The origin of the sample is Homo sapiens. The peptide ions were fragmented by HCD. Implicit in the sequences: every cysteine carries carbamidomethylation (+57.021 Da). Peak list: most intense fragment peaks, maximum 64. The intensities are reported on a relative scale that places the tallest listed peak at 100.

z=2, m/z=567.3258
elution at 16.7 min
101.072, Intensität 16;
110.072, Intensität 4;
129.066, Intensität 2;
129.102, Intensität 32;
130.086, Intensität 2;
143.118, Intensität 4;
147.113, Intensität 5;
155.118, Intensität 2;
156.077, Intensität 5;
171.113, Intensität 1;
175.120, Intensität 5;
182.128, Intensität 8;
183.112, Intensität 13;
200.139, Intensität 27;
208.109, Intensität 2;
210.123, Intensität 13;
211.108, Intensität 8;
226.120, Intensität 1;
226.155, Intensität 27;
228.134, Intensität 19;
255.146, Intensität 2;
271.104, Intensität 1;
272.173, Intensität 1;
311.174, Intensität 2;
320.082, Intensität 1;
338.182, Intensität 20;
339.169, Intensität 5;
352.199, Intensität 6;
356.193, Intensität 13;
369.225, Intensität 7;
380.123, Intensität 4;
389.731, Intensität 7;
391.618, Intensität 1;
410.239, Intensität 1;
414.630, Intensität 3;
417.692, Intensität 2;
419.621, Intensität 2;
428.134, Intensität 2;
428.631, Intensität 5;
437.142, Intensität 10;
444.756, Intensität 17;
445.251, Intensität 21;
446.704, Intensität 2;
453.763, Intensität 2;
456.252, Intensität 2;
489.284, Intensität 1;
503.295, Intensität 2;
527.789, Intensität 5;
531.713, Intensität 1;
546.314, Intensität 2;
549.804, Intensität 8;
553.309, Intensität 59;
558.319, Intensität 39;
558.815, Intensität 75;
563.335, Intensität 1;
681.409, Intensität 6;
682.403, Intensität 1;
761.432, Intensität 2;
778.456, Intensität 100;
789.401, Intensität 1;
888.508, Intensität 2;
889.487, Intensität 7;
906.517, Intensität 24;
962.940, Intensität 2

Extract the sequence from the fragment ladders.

The precursor at m/z 567.3258, charge 2+, has a neutral mass of 1132.637 Da.

y series | from C-terminus | start H2O + H+ (19.018):
y1 175.120: +156.102 = R
y2 272.173: +97.053 = P
y3 369.225: +97.052 = P
y4 456.252: +87.027 = S
y5 553.309: +97.057 = P
y6 681.409: +128.100 = K
y7 778.456: +97.047 = P
y8 906.517: +128.061 = Q
Step from the final y ion to the whole peptide (MH+): 227.13 = perhaps A + R, or L/I + N, or Q + V (order unknown)

b series (read from the N-terminus; start 1.007, a proton):
b2 228.134: +227.127 = perhaps A + R, or L/I + N, or Q + V (order unknown)
b3 356.193: +128.059 = Q

Putting the steps together: [227.127]QPKPSPPR. This is not a full sequence.

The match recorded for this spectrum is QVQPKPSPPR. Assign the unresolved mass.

QV accounts for the 227.127 gap (calc. 227.127).
Its calculated mass is 1132.635 Da, and the precursor gives 1132.637.

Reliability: secure
Matched peaks: [(175.120, "y1 +R"), (272.173, "y2 +P"), (369.225, "y3 +P"), (456.252, "y4 +S"), (553.309, "y5 +P"), (681.409, "y6 +K"), (778.456, "y7 +P"), (389.731, "y7++"), (906.517, "y8 +Q"), (453.763, "y8++"), (503.295, "y9++ +V"), (228.134, "b2 +QV"), (356.193, "b3 +Q"), (255.146, "y2-NH3"), (352.199, "y3-NH3"), (761.432, "y7-NH3"), (888.508, "y8-H2O"), (889.487, "y8-NH3"), (444.756, "y8-H2O++"), (445.251, "y8-NH3++"), (210.123, "b2-H2O"), (211.108, "b2-NH3"), (338.182, "b3-H2O"), (339.169, "b3-NH3"), (563.335, "b5-H2O"), (101.072, "a1"), (200.139, "a2"), (558.319, "p-H2O++"), (558.815, "p-NH3++"), (226.120, "QP internal"), (226.155, "PK internal"), (410.239, "PKPS internal")]